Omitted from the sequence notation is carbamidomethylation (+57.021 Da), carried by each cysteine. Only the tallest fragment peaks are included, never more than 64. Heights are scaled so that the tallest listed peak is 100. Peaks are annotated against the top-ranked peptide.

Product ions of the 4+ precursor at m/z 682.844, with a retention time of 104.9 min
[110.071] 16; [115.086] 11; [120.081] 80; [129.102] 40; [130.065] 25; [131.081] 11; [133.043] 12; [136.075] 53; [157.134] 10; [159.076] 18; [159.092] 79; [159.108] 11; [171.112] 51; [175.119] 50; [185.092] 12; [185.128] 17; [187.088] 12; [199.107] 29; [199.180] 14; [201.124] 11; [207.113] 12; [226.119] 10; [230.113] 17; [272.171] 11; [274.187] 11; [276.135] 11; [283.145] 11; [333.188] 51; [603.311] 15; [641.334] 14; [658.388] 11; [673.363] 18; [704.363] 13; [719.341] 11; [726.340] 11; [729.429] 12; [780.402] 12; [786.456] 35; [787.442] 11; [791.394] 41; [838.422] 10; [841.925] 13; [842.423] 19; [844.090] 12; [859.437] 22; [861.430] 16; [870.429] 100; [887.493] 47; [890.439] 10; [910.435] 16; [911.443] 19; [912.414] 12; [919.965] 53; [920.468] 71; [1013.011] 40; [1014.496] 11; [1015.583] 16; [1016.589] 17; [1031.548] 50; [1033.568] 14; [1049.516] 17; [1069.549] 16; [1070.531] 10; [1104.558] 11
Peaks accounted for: 131.081: internal SA-28, 136.075: immonium Y, 159.076: internal SA, 159.092: immonium W, 171.112: a2, 175.119: y1, 185.092: internal PS, 199.107: b2, 230.113: internal SAA, 603.311: internal PSAAYL, 658.388: y5, 704.363: b7, 729.429: y6, 786.456: y7, 791.394: y15(2+), 841.925: y16(2+), 842.423: y16(2+) isotope, 844.090: y24(3+), 861.430: y17-18(2+), 870.429: y17(2+), 887.493: y8, 890.439: b8, 911.443: y18-17(2+), 919.965: y18(2+), 920.468: y18(2+) isotope, 1013.011: y19(2+), 1015.583: y9, 1016.589: y9 isotope, 1069.549: y20(2+)
Rank 1: TPSAAYLWVGTGASEAEKTGAQELLR with a sodium ion in place of a proton (+21.982 Da); the site is not settled - fairly high
From protein: Gelsolin (GSN, P06396) | Species: Homo sapiens

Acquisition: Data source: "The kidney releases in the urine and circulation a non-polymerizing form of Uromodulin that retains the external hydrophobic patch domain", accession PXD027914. Sample: Homo sapiens. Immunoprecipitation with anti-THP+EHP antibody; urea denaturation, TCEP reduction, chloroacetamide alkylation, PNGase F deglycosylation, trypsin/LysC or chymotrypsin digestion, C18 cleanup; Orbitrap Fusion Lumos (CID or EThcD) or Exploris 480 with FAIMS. Recorded for this sample: material: urine; method: Orbitrap Exploris 480, FAIMS 3 compensation voltages, 180 min gradient. Proteins were subjected to digestion with trypsin. Fragmentation | HCD.